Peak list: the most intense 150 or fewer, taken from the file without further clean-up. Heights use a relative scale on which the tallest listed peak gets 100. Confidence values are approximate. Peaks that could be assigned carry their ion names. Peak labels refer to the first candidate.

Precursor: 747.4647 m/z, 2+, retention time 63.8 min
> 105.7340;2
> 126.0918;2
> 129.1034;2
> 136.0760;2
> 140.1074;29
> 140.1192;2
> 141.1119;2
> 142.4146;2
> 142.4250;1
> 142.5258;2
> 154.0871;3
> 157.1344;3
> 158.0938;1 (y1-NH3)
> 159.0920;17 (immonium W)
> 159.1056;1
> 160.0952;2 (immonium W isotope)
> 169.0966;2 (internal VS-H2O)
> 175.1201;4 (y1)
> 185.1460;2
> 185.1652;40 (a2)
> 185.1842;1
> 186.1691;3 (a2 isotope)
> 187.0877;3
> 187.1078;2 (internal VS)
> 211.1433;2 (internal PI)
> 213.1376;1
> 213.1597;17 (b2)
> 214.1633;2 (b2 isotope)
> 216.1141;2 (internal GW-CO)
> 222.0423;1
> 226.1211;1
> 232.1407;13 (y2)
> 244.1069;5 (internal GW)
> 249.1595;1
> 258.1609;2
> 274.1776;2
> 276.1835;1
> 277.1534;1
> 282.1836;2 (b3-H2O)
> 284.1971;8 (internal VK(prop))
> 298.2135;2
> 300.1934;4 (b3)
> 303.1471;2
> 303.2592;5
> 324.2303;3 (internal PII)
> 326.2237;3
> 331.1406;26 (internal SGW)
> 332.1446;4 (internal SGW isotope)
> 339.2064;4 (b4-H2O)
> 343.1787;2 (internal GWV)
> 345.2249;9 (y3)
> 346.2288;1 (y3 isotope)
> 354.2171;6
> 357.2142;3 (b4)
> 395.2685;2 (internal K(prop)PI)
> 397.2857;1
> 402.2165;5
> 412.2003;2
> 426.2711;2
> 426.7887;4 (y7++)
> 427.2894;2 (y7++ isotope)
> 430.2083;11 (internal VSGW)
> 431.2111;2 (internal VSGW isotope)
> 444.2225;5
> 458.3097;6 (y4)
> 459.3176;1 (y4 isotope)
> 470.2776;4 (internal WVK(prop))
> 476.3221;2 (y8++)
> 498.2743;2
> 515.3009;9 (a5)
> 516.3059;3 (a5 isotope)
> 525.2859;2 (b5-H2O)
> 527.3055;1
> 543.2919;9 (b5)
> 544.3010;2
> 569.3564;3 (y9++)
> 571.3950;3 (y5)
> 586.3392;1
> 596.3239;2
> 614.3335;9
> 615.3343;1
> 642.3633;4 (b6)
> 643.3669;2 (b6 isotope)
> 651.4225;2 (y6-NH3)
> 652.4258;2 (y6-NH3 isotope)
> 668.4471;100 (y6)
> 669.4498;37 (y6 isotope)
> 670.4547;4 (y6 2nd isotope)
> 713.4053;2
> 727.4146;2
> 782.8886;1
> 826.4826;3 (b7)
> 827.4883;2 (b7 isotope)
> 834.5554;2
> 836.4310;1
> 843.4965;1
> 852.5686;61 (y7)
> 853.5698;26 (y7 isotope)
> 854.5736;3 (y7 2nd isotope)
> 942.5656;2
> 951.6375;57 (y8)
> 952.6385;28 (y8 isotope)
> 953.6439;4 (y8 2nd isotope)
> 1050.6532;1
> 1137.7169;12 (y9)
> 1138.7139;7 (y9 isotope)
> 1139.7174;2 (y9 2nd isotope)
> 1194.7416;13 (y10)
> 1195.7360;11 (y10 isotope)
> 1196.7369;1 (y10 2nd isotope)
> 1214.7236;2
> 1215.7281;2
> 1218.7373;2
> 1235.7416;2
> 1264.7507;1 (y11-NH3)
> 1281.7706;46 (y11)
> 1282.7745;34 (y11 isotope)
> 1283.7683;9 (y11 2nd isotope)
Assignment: LVSGWVK(prop)PIIIGR
How sure: good
Modified residues: propionylation on K7
Elemental formula: C72H120N18O16
Mass error: +1.3 ppm
Matched intensity: 83%
Source protein: Isocitrate dehydrogenase [NADP] cytoplasmic (IDH1, O75874)
Position in protein: 120-132
Stretches of unproven order: L1-V2

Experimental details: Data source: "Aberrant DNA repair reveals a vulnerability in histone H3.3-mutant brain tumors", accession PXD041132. The specimen is from Homo sapiens. Experimental condition: strain: U2OS; material: cells (histone gel bands from total extract). The proteins underwent trypsin digestion. Acquisition: HCD on Q Exactive HF.